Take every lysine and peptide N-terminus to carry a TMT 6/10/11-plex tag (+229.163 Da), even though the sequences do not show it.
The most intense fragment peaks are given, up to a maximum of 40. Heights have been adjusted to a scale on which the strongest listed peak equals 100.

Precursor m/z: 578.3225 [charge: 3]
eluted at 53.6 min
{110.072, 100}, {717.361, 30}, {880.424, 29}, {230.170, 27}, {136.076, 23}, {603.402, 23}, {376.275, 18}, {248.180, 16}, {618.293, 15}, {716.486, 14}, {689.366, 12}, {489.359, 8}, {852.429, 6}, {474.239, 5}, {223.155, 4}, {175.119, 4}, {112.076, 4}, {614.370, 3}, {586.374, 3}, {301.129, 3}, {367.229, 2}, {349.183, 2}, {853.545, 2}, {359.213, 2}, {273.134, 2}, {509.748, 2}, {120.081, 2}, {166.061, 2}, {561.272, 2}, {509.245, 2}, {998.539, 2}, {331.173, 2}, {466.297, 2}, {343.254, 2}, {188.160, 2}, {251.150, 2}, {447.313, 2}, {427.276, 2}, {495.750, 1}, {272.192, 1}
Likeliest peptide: EDSGVYHINLK (near certain, 99%)
Molecular formula: C72[13C]8H127N17[15N]2O23 | Calculated mass: 1731.9561 Da | Error: -6.0 ppm | Share of listed intensity explained: 87% | Cleavages seen: 10 of 10 | Source protein: Myosin-binding protein C, slow-type (MYBPC1, A0A3Q2L3W6) | Species: Equus caballus | Neutral mass: 1731.946 Da | Order not fixed by the main ion series: none
Explained peaks:
| m/z | ion |
|---|---|
| 110.072 | imm(H) |
| 717.361 | b5 |
| 880.424 | b6 |
| 230.170 | intact tag |
| 136.076 | imm(Y) |
| 603.402 | y3 |
| 376.275 | y1 |
| 618.293 | b4 |
| 716.486 | y4 |
| 689.366 | a5 |
| 489.359 | y2 |
| 852.429 | a6 |
| 474.239 | b2 |
| 223.155 | HI-CO internal |
| 586.374 | y3-NH3 |
| 301.129 | YH internal |
| 853.545 | y5 |
| 359.213 | b1 |
| 273.134 | YH-CO internal |
| 509.748 | b7^2 M+1 |
| 561.272 | b3 |
| 509.245 | b7^2 |
| 251.150 | HI internal |
| 427.276 | y5^2 |

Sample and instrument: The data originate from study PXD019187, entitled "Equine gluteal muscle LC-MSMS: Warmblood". The sample is from Equus caballus. The study asks which molecular changes drive myofibrillar myopathy (MFM) in Warmblood horses. Gluteus medius biopsies from 5 MFM and 4 control Warmblood horses were profiled by TMT10 quantitative proteomics alongside a separate mRNA-seq dataset. Recorded for this sample: strain: Warmblood; material: gluteus medius muscle; mixed groups: myofibrillar myopathy and control horses in one TMT10 set; extract: RIPA buffer protein extract, tryptic peptides. Cleavage enzyme: trypsin. MS/MS acquired on Q Exactive HF.